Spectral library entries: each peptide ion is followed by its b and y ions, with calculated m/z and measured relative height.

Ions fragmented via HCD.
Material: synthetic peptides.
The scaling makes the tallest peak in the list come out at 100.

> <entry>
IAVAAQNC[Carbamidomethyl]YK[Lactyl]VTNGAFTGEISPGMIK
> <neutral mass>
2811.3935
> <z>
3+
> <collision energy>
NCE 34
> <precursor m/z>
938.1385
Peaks
147.113 [18%] y1
185.128 [35%] b2
260.197 [9%] y2
284.197 [24%] b3
355.234 [11%] b4
426.271 [6%] b5
448.259 [4%] y4
545.312 [100%] y5
554.330 [9%] b6
632.344 [54%] y6
668.373 [6%] b7
745.428 [24%] y7
874.470 [11%] y8
931.492 [65%] y9
1032.539 [57%] y10
1179.608 [35%] y11
1250.645 [10%] y12
1307.666 [14%] y13
1562.763 [4%] b14

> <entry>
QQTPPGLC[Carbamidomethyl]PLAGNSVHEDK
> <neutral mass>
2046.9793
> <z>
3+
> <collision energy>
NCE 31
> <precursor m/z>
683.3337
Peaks
147.113 [39%] y1
257.124 [35%] b2
262.140 [24%] y2
357.674 [3%] y6^2+
358.172 [42%] b3
391.182 [13%] y3
414.696 [9%] y7^2+
443.207 [19%] y8^2+
455.225 [9%] b4
478.725 [3%] y9^2+
528.241 [47%] y4
535.267 [8%] y10^2+
583.794 [59%] y11^2+
609.299 [28%] b6
627.310 [17%] y5
663.809 [15%] y12^2+
714.342 [8%] y6
720.351 [1%] y13^2+
722.383 [35%] b7
797.388 [39%] y15^2+
828.385 [14%] y7
845.914 [78%] y16^2+
882.414 [26%] b8
885.406 [100%] y8
956.443 [62%] y9
1069.527 [11%] y10
1163.588 [2%] b11
1166.580 [92%] y11
1326.611 [3%] y12
1496.716 [5%] y14
1593.769 [2%] y15

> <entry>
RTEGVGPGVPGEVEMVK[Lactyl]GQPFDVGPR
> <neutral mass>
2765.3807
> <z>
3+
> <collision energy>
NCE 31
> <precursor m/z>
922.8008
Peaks
175.119 [16%] y1
272.172 [11%] y2
329.193 [33%] y3
349.185 [1%] b7^2+
377.696 [2%] b8^2+
387.199 [9%] b3
394.208 [8%] y7^2+
427.230 [3%] b9^2+
428.262 [27%] y4
444.220 [1%] b4
543.289 [20%] y5
568.788 [2%] b12^2+
586.807 [1%] y10^2+
600.310 [3%] b6
618.323 [5%] b13^2+
636.341 [1%] y11^2+
682.844 [11%] b14^2+
690.357 [5%] y6
748.364 [15%] b15^2+
754.384 [11%] b8
766.382 [1%] y13^2+
787.410 [81%] y7
853.453 [100%] b9
880.438 [1%] y15^2+
897.956 [1%] b17^2+
915.468 [10%] y8
950.505 [1%] b10
957.475 [10%] y17^2+
972.490 [87%] y9
990.496 [2%] b19^2+
1136.569 [15%] b12
1172.606 [40%] y10
1235.638 [6%] b13
1271.674 [9%] y11
1364.680 [15%] b14
1402.715 [5%] y12
1495.721 [7%] b15
1531.757 [4%] y13
1594.789 [12%] b16
1630.826 [1%] y14
1851.927 [1%] b18
1913.943 [1%] y17
1979.985 [1%] b19

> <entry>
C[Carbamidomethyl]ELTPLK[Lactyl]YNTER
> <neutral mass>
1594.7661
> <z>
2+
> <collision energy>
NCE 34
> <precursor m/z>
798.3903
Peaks
175.119 [43%] y1
682.315 [23%] y5
1092.568 [100%] y8
1193.616 [11%] y9
1306.700 [12%] y10

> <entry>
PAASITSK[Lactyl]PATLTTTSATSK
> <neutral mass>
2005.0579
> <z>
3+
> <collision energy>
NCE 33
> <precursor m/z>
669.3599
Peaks
147.113 [29%] y1
169.097 [44%] b2
234.145 [10%] y2
240.134 [35%] b3
327.166 [28%] b4
335.193 [18%] y3
406.230 [16%] y4
414.727 [3%] b8^2+
440.250 [23%] b5
463.253 [9%] b9^2+
493.262 [22%] y5
498.772 [3%] b10^2+
541.290 [30%] y11^2+
541.298 [30%] b6
549.295 [7%] b11^2+
589.817 [19%] y12^2+
594.309 [29%] y6
628.330 [18%] b7
689.875 [3%] y13^2+
695.357 [54%] y7
757.409 [1%] b15^2+
796.405 [100%] y8
828.446 [27%] b8
909.489 [51%] y9
996.536 [4%] b10
1010.536 [56%] y10
1081.573 [18%] y11
1097.584 [3%] b11
1178.626 [84%] y12

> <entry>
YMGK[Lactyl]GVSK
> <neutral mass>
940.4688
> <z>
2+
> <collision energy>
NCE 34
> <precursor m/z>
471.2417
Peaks
147.113 [8%] y1
234.145 [25%] y2
295.111 [5%] b2
324.190 [1%] y6^2+
333.213 [6%] y3
352.133 [1%] b3
389.710 [2%] y7^2+
390.235 [28%] y4
590.351 [8%] y5
647.372 [100%] y6
778.413 [45%] y7

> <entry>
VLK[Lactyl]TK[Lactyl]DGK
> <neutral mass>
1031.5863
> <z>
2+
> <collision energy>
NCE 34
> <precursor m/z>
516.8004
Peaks
147.113 [7%] y1
204.134 [20%] y2
213.160 [15%] b2
319.161 [16%] y3
410.724 [12%] y6^2+
413.276 [7%] b3
467.266 [16%] y7^2+
514.324 [1%] b4
519.277 [22%] y4
620.325 [72%] y5
820.441 [100%] y6
886.488 [1%] b7
933.525 [29%] y7

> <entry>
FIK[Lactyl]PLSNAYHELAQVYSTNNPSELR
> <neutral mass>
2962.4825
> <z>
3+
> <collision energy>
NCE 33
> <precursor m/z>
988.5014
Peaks
175.119 [74%] y1
261.160 [36%] b2
288.203 [45%] y2
461.276 [90%] b3
715.373 [35%] y6
930.464 [37%] y8
1017.496 [67%] y9
1180.559 [100%] y10
1279.628 [41%] y11
1478.723 [28%] y13

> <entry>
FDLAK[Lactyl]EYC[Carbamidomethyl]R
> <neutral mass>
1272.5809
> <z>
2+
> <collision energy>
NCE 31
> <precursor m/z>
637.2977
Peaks
175.119 [54%] y1
263.103 [100%] b2
376.187 [50%] b3
447.224 [7%] b4
470.227 [2%] b7^2+
563.763 [1%] y8^2+
647.340 [6%] b5
776.383 [4%] b6
898.409 [2%] y6
1011.493 [2%] y7

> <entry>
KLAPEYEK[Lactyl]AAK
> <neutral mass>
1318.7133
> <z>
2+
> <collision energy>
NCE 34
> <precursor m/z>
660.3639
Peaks
147.113 [20%] y1
218.150 [13%] y2
242.186 [9%] b2
289.187 [6%] y3
313.223 [22%] b3
489.303 [16%] y4
504.256 [23%] y8^2+
539.319 [2%] b5
539.774 [6%] y9^2+
596.316 [1%] y10^2+
618.346 [10%] y5
781.409 [17%] y6
831.425 [2%] b7
910.452 [11%] y7
1007.504 [100%] y8
1031.541 [3%] b8
1078.542 [62%] y9
1102.578 [5%] b9
1173.615 [3%] b10
1191.626 [21%] y10

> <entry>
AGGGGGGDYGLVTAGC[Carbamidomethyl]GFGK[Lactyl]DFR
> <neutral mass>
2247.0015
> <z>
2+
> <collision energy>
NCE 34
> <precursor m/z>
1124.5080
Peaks
175.119 [22%] y1
243.109 [4%] b4
300.130 [6%] b5
322.187 [100%] y2
357.152 [3%] b6
414.173 [3%] b7
437.214 [12%] y3
529.200 [17%] b8
637.330 [3%] y4
692.263 [6%] b9
694.352 [17%] y5
749.285 [9%] b10
841.420 [5%] y6
862.369 [10%] b11
898.442 [21%] y7
1115.494 [11%] y9
1556.753 [14%] y14
1891.864 [3%] y17

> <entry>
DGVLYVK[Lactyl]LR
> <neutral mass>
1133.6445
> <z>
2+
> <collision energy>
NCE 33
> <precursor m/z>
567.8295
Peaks
173.056 [12%] b2
175.119 [36%] y1
272.124 [52%] b3
288.203 [6%] y2
385.208 [5%] b4
488.319 [44%] y3
548.271 [3%] b5
587.388 [54%] y4
750.451 [100%] y5
863.535 [83%] y6